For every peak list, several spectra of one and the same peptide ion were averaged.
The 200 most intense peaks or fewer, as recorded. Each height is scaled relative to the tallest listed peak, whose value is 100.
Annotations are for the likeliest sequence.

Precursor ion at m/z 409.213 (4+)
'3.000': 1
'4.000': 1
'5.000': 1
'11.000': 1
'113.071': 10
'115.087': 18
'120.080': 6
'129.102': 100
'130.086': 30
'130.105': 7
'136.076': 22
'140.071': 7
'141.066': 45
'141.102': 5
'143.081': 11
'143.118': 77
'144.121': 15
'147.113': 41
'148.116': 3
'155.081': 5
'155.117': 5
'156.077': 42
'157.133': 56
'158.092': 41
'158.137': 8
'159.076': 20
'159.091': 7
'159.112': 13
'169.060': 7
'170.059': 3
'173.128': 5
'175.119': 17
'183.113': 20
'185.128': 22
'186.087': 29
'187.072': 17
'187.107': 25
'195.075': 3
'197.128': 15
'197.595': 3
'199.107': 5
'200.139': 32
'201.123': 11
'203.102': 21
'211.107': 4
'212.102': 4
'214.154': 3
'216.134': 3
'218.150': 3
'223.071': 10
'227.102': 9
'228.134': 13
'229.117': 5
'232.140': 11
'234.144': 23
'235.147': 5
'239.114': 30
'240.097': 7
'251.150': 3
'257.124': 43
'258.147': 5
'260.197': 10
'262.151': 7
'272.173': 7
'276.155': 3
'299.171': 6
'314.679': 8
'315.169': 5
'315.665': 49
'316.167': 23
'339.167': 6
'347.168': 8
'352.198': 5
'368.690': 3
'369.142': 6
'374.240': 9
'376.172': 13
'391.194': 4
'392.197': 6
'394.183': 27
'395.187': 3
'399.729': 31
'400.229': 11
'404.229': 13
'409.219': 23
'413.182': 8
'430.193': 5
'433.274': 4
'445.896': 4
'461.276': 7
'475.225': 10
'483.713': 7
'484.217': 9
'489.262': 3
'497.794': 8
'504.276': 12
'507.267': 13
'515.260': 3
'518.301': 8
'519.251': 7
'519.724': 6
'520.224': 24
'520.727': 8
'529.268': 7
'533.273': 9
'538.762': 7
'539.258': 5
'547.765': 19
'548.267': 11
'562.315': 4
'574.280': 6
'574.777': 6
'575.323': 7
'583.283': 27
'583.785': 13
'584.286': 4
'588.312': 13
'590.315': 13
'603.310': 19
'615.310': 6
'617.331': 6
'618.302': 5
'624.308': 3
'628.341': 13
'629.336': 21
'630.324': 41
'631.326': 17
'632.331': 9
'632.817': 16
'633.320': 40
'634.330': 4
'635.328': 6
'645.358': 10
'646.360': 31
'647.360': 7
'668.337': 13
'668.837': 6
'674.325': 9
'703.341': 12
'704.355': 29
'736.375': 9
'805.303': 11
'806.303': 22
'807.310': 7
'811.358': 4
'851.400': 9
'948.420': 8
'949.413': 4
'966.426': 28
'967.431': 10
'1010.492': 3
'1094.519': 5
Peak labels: 156.077 -> y1; 257.124 -> y2; 394.183 -> y3; 197.595 -> y3++; 507.267 -> y4; 635.328 -> y5; 736.375 -> y6; 368.690 -> y6++; 851.400 -> y7; 966.426 -> y8; 483.713 -> y8++; 1094.519 -> y9; 547.765 -> y9++; 583.283 -> y10++; 632.817 -> y11++; 668.337 -> y12++; 445.896 -> y12+++; 228.134 -> b2; 299.171 -> b3; 239.114 -> y2-H2O; 376.172 -> y3-H2O; 489.262 -> y4-H2O; 618.302 -> y5-NH3; 948.420 -> y8-H2O; 538.762 -> y9-H2O++; 574.280 -> y10-H2O++; 624.308 -> y11-NH3++; 211.107 -> b2-NH3; 352.198 -> b4-H2O; 200.139 -> a2; 409.219 -> prec++++; 315.169 -> int. AKD; 430.193 -> int. AKDD; 395.187 -> y3 M+1; 539.258 -> y9-H2O++ M+1; 548.267 -> y9++ M+1; 574.777 -> y10-H2O++ M+1; 583.785 -> y10++ M+1; 584.286 -> y10++ M+2; 668.837 -> y12++ M+1; 949.413 -> y8-H2O M+1; 967.431 -> y8 M+1
Hits:
1. INAAVAKDDTQIHTH: near certain, 99%
Molecular formula: C69H112N22O24; Matched intensity: 25%; Bonds covered: 13 of 14; Protein: 5-methyltetrahydropteroyltriglutamate--homocysteine methyltransferase (metE, P25665); Species: Escherichia coli

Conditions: The sample under study is from Escherichia coli. The method of fragmentation was HCD.